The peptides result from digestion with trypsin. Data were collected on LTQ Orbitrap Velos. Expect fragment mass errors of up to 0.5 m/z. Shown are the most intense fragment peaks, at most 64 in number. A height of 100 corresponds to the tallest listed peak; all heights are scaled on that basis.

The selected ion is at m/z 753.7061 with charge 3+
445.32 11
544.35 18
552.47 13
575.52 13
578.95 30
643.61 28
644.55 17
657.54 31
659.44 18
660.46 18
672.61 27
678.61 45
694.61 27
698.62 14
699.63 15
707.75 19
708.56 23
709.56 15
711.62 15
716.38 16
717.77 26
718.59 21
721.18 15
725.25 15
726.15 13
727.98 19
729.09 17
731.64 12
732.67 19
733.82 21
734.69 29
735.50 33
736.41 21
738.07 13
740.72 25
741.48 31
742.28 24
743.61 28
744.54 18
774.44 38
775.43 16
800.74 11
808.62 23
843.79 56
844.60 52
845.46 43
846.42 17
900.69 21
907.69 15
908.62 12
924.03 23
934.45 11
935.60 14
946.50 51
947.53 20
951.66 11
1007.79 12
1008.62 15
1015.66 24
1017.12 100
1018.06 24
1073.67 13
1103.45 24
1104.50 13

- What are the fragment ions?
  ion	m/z
y4	445.32
y5 +V	544.35
y6 +D	659.44
y7 +D	774.44
y9 +TA	946.50
y11²⁺ +PL	578.95
y16²⁺	924.03
y17²⁺ +W	1017.12
y17³⁺	678.61
y18²⁺ +L	1073.67
b8	1103.45
b8²⁺	552.47
b10²⁺ +PL	657.54
b12²⁺ +TA	743.61
y12²⁺ or a5	660.46
y7 13C	775.43
y9 13C	947.53
b8 13C	1104.50

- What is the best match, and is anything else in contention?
  LLWM(ox)QDHYPLTADDVVAQK, probability 99%

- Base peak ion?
  The ion at m/z 1017.12 is y17²⁺, corresponding to the last 17 residues (WMQDHYPLTADDVVAQK), charge 2+.

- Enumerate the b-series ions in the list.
  b8, b10 and b12.